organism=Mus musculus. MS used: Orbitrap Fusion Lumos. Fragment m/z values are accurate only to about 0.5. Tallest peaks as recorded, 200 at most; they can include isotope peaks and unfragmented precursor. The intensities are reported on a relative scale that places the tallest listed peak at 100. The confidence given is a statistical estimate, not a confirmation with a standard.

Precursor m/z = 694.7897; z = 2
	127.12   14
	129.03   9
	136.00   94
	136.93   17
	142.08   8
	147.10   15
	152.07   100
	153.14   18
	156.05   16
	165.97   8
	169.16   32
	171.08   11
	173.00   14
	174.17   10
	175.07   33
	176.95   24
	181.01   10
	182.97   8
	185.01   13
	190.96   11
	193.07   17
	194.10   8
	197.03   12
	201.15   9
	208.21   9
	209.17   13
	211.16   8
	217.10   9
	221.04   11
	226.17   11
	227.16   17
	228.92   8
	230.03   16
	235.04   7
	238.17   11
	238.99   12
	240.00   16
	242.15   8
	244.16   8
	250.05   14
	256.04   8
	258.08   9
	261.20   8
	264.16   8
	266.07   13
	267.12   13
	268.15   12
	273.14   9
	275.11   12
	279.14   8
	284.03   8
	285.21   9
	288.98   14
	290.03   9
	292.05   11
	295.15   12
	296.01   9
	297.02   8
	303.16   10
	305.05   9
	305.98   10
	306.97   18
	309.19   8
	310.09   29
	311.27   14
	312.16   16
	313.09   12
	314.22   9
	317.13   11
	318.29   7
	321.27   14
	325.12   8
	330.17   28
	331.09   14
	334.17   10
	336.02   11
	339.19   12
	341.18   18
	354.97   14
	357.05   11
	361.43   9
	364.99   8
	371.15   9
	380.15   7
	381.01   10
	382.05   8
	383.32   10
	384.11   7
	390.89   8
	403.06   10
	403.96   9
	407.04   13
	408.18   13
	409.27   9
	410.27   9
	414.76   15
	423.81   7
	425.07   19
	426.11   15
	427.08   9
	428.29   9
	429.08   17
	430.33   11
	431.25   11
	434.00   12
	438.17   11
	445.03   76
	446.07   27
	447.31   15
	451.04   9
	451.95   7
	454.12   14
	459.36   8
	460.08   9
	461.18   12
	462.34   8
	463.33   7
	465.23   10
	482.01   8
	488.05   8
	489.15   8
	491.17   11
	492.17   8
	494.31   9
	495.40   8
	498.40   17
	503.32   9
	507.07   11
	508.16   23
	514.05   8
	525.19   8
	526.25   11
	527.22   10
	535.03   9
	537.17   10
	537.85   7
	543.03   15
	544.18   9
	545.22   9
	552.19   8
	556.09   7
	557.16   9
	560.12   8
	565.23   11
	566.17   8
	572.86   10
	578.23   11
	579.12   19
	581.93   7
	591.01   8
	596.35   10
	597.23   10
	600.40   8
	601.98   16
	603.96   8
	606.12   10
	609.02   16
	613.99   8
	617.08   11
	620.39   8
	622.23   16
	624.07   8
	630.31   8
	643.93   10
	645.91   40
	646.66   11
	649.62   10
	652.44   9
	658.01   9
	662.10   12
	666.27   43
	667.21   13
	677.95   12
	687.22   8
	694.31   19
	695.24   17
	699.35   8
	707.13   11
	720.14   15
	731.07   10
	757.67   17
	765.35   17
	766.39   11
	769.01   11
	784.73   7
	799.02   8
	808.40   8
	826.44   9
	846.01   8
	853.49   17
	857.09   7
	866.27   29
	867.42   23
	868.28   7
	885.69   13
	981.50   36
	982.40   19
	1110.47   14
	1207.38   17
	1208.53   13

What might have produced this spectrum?
1. T[Phospho]PEDTVGTFADR	very high

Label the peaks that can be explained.
666.27 y6, 645.91 p-H3PO4²⁺, 981.50 y9, 175.07 y1, 310.09 b3-H3PO4, 866.27 y8, 508.16 y4, 425.07 b4-H3PO4, 982.40 y9 13C, 1207.38 y11, 765.35 y7, 1110.47 y10, 408.18 b3, 667.21 y6 13C, 1208.53 y11 13C, 526.25 b5-H3PO4, 606.12 b5-H2O, 181.01 b2-H3PO4, 261.20 b2-H2O, 624.07 b5, 279.14 b2, 380.15 a3